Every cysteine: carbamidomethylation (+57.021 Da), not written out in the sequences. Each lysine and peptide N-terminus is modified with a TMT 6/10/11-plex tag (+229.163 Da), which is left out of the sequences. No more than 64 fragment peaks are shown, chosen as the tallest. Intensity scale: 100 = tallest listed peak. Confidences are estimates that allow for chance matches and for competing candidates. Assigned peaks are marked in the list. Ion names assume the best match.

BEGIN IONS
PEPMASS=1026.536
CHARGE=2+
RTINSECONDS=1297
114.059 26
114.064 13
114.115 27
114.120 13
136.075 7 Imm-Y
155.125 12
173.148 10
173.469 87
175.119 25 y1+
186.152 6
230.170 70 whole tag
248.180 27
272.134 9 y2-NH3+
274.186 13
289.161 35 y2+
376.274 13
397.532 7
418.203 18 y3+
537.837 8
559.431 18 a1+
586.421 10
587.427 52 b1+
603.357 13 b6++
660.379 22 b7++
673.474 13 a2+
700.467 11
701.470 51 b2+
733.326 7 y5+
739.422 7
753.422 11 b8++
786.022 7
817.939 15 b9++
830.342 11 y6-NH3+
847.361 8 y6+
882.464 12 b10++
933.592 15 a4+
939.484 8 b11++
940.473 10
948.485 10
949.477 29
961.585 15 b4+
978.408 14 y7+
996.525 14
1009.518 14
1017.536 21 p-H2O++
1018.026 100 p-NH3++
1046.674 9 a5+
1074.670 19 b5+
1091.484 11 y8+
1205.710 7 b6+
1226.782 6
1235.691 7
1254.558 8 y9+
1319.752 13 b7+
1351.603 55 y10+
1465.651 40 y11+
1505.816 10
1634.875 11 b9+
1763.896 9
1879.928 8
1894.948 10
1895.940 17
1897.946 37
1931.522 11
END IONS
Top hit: KNPYIMNWEENR
Assignment confidence: 99%
Competing matches: nothing close
Modifications: only the fixed ones | Theoretical neutral mass: 2051.0664 Da | Matched intensity: 60% | Backbone bonds with an ion: 11 of 11 | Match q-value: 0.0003 | Source protein: 2-nitropropane dioxygenase-like protein (CTHT_0038630, G0S8M6) | Protein's organism: Chaetomium thermophilum | Observed mass: 2051.057 Da | Order not fixed by the main ion series: none

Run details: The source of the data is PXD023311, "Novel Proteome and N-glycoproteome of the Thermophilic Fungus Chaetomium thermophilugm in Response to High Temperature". Origin (species): Thermochaetoides thermophila. The sample: strain: CGMCC 3.17990; material: mycelium; medium: CCM medium; time: 3 days growth; temperature: 30, 50 and 55 °C mixed in one TMT set; fraction: 11. The proteins underwent trypsin digestion. MS2 spectra: HCD, acquired on Q Exactive Plus.